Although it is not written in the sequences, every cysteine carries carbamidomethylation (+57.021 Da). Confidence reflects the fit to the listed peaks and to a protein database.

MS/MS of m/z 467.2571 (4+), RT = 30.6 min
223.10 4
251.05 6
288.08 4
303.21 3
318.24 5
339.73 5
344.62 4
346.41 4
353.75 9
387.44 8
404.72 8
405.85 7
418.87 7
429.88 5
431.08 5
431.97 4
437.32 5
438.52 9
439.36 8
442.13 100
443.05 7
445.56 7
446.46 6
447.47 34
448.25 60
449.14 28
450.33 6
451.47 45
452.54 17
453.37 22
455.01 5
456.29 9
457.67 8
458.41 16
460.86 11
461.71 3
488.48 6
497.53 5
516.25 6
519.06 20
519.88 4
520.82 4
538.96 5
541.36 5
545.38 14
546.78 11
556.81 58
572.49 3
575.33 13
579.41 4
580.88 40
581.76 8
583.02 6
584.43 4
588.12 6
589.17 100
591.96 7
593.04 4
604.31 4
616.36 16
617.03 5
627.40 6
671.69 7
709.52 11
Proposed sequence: TPLHWAAIKGQM[Oxidation]EVIR (0.99)
Modified residues: oxidation on M12
Calculated mass: 1864.9982 Da
Error: +0.6 ppm
Matched intensity: 31%
Cleavages seen: 8 of 15
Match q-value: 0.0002
Precursor neutral mass: 1864.999 Da
Fragment assignments:
353.75	b6^2
516.25	y4
519.06	y13^3
545.38	y9^2
556.81	y14^3
580.88	y10^2
589.17	y15^3
616.36	y11^2
709.52	y12^2

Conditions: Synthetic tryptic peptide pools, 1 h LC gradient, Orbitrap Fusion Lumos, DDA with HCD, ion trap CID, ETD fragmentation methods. Sample details: run type: standard; material: synthetic tryptic peptide pool. Precursors were fragmented using CID. Fragments were measured at unit resolution, so match them within 0.5 m/z. The peptides are synthetic standards.